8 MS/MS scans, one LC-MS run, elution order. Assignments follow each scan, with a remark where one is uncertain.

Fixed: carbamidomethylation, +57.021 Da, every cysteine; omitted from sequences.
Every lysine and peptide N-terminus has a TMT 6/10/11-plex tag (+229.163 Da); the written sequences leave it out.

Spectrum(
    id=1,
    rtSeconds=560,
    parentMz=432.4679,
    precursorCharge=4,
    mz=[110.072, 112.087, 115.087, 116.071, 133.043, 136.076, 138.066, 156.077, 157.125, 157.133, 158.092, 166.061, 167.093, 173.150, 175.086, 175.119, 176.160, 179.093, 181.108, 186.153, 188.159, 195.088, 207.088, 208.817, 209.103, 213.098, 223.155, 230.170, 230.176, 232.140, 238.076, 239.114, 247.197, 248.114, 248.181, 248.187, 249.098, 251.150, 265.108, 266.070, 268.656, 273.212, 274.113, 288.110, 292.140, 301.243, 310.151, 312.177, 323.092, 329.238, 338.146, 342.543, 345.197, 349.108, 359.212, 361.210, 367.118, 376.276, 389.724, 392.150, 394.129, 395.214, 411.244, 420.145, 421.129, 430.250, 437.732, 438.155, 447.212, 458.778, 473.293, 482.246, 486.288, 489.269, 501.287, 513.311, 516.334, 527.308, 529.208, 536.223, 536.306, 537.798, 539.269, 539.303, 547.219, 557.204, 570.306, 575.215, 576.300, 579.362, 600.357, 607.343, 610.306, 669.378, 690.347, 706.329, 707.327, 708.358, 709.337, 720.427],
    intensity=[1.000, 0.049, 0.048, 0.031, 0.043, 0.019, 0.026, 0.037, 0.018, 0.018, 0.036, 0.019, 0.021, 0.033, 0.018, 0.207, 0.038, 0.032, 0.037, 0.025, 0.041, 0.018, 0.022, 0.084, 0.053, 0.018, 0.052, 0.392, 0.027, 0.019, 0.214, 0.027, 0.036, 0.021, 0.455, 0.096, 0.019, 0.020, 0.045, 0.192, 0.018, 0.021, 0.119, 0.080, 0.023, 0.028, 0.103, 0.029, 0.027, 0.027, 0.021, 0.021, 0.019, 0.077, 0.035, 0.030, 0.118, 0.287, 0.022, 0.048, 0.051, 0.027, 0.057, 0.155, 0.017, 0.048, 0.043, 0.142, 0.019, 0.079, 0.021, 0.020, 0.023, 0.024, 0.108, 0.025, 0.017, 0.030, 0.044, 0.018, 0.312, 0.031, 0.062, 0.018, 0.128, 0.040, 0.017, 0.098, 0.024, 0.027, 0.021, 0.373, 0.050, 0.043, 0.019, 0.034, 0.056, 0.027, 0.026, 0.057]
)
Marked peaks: none
First choice: none found

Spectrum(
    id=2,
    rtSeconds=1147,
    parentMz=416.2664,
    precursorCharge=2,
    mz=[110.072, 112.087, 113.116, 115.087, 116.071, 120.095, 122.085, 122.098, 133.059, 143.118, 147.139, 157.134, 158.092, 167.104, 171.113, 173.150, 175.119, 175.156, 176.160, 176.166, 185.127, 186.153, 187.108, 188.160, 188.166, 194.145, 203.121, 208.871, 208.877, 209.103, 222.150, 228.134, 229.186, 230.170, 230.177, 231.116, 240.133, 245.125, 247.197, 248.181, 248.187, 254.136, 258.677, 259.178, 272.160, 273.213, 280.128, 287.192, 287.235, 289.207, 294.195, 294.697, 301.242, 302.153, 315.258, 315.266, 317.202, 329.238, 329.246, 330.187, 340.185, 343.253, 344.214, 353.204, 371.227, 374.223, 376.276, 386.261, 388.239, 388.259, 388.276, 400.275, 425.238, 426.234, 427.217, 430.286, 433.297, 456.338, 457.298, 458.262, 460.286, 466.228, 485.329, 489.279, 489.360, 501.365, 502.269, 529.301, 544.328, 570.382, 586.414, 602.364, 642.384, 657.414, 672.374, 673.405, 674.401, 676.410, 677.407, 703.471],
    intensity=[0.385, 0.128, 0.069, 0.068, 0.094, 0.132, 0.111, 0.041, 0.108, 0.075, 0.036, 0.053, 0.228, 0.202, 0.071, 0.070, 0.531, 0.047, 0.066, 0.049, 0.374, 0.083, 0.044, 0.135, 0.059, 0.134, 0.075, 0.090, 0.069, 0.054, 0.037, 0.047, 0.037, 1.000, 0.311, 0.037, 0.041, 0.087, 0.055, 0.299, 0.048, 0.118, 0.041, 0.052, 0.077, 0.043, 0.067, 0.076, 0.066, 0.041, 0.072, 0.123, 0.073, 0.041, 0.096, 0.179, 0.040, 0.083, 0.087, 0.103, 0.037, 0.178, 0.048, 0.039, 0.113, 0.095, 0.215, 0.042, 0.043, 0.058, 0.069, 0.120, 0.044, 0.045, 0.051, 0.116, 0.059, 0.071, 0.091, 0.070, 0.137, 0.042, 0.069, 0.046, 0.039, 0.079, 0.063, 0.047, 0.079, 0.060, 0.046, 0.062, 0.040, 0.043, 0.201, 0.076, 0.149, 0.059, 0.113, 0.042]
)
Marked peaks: none
First choice: unidentified

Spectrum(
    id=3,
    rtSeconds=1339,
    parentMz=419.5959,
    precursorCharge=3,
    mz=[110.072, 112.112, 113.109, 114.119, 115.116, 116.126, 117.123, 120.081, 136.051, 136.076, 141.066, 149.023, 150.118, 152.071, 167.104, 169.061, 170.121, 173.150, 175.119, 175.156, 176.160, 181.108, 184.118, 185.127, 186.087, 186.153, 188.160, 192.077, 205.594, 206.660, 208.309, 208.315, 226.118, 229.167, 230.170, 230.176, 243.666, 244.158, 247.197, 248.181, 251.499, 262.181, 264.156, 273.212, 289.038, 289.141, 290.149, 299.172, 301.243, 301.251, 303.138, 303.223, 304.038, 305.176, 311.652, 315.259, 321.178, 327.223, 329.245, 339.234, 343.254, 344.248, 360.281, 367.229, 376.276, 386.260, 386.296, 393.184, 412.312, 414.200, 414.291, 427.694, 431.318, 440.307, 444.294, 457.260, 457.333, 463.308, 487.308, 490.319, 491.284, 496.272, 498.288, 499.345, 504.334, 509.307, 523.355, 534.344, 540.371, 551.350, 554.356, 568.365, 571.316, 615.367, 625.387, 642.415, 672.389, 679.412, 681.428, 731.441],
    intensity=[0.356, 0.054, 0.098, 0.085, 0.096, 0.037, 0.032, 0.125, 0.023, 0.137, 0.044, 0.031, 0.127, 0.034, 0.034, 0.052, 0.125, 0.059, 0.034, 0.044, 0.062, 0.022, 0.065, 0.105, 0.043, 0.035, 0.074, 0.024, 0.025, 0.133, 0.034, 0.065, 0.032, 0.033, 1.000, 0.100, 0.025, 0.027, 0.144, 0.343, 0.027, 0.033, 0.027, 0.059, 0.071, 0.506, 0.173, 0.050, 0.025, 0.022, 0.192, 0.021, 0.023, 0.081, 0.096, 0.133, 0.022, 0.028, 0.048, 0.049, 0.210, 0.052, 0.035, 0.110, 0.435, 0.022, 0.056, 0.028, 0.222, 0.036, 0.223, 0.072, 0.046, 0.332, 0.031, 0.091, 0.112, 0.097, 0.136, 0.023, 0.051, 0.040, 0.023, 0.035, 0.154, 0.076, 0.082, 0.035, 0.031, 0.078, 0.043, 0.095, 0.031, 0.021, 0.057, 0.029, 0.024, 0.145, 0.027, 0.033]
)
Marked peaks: none
First choice: unidentified

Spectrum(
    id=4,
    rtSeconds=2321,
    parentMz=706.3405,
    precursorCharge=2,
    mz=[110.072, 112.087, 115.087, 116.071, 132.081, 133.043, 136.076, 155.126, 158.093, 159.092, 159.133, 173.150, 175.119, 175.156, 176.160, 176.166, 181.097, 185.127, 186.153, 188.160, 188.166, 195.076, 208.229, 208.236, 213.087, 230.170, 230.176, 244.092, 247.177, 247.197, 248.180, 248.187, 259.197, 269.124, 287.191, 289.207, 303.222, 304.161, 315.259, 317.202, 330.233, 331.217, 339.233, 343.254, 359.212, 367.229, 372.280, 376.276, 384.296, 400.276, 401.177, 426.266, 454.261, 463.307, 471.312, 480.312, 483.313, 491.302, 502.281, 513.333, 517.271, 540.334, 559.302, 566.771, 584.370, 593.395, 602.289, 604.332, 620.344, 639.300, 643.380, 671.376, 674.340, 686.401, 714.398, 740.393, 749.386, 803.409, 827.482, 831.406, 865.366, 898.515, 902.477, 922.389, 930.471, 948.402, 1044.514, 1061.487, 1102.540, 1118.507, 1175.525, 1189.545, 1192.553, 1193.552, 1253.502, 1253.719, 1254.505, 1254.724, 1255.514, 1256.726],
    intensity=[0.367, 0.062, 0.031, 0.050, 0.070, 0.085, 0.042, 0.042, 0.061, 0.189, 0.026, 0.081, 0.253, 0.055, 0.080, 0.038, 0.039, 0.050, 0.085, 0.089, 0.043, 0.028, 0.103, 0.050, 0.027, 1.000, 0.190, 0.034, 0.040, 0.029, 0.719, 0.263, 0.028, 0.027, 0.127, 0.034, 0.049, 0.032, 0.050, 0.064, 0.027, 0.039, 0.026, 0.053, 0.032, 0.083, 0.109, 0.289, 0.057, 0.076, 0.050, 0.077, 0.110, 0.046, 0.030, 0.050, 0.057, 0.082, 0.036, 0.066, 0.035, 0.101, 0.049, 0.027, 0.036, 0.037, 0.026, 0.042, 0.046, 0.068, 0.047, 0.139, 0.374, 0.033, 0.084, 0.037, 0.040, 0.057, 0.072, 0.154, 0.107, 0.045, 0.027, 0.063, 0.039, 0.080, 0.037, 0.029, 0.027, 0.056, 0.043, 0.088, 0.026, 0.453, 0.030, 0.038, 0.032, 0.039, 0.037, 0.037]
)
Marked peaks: {"y1": 175.119, "y2": 304.161, "y4": 517.271, "y7": 865.366, "b1": 287.191, "b2": 400.276, "b4": 604.332, "y1-NH3": 158.093, "y3-NH3": 401.177, "y8-CH4SO": 948.402, "y9-CH4SO": 1061.487, "b3-CH4SO": 483.313, "b4-CH4SO": 540.334, "b5-CH4SO": 671.376, "b6-CH4SO": 831.406, "b7-CH4SO": 930.471, "b8-CH4SO": 1044.514, "a1": 259.197, "a2": 372.280, "prec-CH4SO 2+": 674.340, "immonium R-NH3": 112.087, "immonium C(cam)": 133.043, "tag ion": 230.170}
First choice: GLM(ox)GMCVNER (medium, 80%)

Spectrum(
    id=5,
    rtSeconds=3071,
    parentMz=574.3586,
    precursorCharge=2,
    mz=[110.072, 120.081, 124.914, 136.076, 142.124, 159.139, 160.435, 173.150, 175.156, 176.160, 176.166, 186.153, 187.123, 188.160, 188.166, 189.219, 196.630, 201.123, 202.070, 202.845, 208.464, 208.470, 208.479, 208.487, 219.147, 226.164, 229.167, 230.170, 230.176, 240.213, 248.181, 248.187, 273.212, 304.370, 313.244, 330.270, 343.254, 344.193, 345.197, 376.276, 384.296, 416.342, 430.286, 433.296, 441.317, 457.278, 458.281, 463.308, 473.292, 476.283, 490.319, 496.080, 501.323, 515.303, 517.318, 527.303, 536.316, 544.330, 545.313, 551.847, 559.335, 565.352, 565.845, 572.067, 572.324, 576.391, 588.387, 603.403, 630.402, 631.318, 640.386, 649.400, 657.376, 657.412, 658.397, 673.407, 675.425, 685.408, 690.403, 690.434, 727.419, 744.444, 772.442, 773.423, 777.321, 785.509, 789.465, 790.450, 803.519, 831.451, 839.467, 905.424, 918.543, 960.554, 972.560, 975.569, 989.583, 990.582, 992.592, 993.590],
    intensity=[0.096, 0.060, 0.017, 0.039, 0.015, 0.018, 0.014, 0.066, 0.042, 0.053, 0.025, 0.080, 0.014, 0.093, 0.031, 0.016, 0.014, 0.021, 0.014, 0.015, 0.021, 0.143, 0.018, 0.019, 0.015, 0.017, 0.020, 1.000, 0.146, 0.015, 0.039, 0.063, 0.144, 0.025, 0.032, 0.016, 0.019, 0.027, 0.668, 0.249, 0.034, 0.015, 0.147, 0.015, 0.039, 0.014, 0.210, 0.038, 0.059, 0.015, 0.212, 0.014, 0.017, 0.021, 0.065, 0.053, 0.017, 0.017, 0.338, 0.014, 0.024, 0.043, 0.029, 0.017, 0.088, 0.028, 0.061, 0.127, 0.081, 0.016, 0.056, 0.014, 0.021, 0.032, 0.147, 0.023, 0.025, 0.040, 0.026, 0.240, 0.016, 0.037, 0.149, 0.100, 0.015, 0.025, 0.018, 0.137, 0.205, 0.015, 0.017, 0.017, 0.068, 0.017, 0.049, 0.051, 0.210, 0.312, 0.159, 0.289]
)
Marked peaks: {"y1": 376.276, "y2": 463.308, "y3": 576.391, "y6": 803.519, "b1": 345.197, "b3": 515.303, "b4": 572.324, "b5": 685.408, "b6": 772.442, "y6-H2O": 785.509, "a4": 544.330, "a5": 657.412, "a6": 744.444, "prec-H2O 2+": 565.352, "prec-NH3 2+": 565.845, "tag ion": 230.170}
First choice: DAVGLSK (very low, 30%)

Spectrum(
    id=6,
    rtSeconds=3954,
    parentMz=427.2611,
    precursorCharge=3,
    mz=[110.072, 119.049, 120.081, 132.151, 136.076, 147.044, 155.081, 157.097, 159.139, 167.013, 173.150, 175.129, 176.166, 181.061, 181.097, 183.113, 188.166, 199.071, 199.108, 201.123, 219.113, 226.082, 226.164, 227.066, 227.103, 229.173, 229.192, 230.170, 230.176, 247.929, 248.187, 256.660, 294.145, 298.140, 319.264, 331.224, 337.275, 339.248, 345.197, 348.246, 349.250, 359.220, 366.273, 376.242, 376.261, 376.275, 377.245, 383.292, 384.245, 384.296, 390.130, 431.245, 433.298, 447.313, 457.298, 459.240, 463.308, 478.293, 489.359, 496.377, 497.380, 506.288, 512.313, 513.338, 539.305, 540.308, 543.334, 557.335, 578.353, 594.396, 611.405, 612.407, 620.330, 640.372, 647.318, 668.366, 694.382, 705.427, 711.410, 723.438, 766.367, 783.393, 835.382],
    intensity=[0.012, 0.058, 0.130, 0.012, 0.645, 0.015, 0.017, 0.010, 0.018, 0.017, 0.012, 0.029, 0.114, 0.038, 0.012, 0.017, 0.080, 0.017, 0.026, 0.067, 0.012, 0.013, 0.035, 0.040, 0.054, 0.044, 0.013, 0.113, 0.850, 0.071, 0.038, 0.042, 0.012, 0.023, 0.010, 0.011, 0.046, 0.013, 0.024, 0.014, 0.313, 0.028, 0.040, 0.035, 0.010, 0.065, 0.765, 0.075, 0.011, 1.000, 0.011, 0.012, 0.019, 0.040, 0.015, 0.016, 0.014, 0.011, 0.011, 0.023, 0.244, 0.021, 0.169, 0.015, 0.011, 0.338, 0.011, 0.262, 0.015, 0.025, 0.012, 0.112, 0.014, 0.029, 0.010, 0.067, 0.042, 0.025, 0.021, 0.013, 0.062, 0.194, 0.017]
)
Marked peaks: none
First choice: unknown

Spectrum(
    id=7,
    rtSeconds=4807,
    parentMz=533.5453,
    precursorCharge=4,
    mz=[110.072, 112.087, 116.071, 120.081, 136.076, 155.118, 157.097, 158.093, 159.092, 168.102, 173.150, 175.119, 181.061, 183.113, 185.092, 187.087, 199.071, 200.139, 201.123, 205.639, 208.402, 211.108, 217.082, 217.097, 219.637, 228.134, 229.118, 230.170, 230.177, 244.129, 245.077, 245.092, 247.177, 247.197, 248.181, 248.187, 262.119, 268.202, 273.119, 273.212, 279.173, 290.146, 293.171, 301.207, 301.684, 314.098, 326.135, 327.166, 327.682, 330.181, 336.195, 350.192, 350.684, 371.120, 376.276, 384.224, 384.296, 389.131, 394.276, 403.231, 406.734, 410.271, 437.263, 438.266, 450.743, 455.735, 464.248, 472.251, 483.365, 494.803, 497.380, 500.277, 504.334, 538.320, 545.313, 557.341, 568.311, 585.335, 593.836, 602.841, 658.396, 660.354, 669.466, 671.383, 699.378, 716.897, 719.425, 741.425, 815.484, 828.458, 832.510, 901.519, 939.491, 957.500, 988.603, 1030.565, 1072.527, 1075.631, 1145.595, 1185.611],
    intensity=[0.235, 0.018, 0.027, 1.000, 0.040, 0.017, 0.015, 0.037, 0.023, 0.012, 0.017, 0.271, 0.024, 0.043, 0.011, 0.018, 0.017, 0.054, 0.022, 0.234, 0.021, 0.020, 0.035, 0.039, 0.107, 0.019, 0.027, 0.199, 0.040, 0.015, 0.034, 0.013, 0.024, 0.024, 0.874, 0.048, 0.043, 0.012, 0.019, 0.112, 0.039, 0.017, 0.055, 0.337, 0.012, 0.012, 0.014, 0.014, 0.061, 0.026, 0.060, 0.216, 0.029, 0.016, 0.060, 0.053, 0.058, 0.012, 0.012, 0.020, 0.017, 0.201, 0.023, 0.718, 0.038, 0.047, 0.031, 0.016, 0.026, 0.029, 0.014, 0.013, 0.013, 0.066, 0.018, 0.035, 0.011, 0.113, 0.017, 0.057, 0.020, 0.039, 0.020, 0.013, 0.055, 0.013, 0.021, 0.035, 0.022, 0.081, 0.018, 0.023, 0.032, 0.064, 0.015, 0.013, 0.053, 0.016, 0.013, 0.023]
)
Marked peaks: none
First choice: no reliable match

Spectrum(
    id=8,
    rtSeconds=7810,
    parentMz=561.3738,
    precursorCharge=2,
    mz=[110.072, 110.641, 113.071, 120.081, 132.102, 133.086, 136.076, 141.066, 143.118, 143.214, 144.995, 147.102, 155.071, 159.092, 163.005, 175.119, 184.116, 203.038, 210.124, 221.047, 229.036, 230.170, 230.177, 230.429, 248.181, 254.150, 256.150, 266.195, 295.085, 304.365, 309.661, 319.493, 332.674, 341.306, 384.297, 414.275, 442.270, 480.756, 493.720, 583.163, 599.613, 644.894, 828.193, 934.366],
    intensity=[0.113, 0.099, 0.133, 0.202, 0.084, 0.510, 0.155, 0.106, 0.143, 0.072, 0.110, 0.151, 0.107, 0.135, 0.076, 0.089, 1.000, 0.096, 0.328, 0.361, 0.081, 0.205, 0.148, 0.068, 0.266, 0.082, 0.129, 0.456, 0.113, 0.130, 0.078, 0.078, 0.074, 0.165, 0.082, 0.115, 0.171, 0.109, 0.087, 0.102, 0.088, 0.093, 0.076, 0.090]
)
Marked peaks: none
First choice: unassigned

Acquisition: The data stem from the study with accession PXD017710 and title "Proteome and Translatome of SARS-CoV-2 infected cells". The sample was prepared from Homo sapiens. Sample details: run type: fraction series; material: cells; fraction: 5. Enzymatic digestion was performed using trypsin. Instrument and fragmentation method: Q Exactive HF, HCD.